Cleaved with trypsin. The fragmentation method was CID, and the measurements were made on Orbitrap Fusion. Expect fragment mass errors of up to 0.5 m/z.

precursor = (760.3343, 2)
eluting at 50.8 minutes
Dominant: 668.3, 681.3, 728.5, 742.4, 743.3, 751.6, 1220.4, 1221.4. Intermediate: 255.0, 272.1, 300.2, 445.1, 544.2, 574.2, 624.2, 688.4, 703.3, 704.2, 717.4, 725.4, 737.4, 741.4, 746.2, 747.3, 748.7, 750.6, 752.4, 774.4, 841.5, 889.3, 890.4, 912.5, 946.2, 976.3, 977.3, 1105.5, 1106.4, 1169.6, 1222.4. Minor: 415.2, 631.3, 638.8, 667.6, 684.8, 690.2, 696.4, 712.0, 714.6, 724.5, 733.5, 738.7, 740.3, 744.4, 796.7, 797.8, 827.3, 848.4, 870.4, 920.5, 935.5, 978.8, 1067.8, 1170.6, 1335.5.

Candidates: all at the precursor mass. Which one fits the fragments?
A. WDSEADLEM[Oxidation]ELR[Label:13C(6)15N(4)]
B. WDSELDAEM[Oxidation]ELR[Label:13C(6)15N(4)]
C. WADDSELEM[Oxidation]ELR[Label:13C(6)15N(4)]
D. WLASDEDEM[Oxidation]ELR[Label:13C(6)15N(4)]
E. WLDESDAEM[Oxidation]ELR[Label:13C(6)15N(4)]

E fits best.

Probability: 99%
Assigned peaks: 574.2 is y4 | 703.3 is y5 +E | 774.4 is y6 +A | 889.3 is y7 +D | 976.3 is y8 +S | 1105.5 is y9 +E | 1220.4 is y10 +D | 300.2 is b2 +WL | 415.2 is b3 +D | 544.2 is b4 +E | 631.3 is b5 +S | 746.2 is b6 +D | 946.2 is b8 +AE | 1335.5 is b11 +M[Oxidation]EL | 272.1 is a2 | 751.6 is parent-H2O^2+ | 704.2 is y5 isotope | 890.4 is y7 isotope | 977.3 is y8 isotope | 1221.4 is y10 isotope